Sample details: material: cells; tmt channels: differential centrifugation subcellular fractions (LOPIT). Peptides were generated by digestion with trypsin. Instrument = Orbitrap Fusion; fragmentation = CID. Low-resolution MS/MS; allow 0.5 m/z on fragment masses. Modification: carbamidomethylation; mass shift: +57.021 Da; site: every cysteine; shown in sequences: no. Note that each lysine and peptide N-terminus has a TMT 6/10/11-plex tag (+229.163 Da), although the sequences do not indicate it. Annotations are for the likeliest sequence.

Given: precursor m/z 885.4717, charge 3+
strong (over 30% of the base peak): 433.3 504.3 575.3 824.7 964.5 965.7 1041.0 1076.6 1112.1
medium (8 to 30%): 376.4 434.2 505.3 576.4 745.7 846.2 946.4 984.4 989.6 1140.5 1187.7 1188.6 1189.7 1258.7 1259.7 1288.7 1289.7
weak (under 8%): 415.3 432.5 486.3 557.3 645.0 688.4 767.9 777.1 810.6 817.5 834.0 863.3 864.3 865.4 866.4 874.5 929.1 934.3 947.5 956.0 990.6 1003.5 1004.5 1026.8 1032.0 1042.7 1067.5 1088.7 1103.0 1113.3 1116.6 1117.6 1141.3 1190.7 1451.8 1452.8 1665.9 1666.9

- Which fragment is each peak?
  {"b17++": 1041.0, "y2+": 433.3, "b6+": 964.5, "y4+": 575.3, "y3+": 504.3, "b13-H2O++": 824.7, "b16++": 984.4, "y2+ isotope": 434.2, "b20++": 1140.5, "y6+": 745.7, "y1+": 376.4, "y4+ isotope": 576.4, "b10+": 1288.7, "b10+ isotope": 1289.7, "y3+ isotope": 505.3, "y15++": 846.2, "y8+": 989.6, "b6-H2O+ or b15-H2O++": 946.4, "b5+": 865.4, "b10++": 645.0, "y5+": 688.4, "b12++": 777.1, "y4-H2O+": 557.3, "b13+": 1665.9, "b12-H2O++": 767.9, "b11+": 1451.8, "y8+ isotope": 990.6, "y2-H2O+": 415.3, "y7+": 874.5, "b5+ isotope": 866.4}

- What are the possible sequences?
  VDYEEVPGAVYTIDEGIAAGK
Assignment confidence: 99%